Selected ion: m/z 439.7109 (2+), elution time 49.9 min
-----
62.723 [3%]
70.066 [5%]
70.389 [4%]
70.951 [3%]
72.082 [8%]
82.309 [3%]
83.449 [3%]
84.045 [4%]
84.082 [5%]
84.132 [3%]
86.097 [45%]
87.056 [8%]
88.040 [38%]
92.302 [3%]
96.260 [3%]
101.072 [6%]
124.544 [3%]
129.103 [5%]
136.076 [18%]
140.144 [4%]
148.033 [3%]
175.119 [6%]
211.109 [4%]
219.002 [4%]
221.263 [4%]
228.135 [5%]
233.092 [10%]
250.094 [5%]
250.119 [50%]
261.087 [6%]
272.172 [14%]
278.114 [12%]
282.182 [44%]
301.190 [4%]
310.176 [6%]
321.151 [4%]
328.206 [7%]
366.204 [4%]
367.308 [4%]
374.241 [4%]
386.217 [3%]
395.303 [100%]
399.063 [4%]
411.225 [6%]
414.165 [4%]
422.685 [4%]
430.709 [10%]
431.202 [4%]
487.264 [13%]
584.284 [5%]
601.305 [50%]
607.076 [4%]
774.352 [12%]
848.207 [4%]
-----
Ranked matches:
1. NYNTNPR, confident
Mods: none; Formula: C36H55N13O13; Mass error: +3.4 ppm; Matched intensity: 34%; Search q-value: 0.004; Source protein: V-type proton ATPase subunit B 1 (vha-12, Q19626); Residues: 20-26; Neutral mass: 877.407 Da
What each peak is: 70.07 (imm P); 87.06 (a1); 136.08 (imm Y); 175.12 (y1); 250.12 (a2); 261.09 (b2-NH3); 272.17 (y2); 278.11 (b2); 386.22 (y3); 430.71 (precursor-H2O++); 487.26 (y4); 584.28 (y5-NH3); 601.31 (y5)

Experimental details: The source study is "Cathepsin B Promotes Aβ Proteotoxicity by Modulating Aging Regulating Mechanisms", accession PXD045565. Source organism: Caenorhabditis elegans. The study asks how the cathepsin B CPR-6 affects amyloid-beta and polyQ proteotoxicity in C. elegans. Active cathepsins in worm protein extracts (L4 larvae and day 5 adults) were labelled with an activity-based probe, immunoprecipitated and identified by LC-MS/MS from gel bands. Sample conditions: material: whole worm protein extract; extract: anti-Cy5 immunoprecipitation of probe-labelled proteins, gel band 20-70 kDa. The peptides come from proteins digested with trypsin. Fragmentation: HCD; instrument: Q Exactive.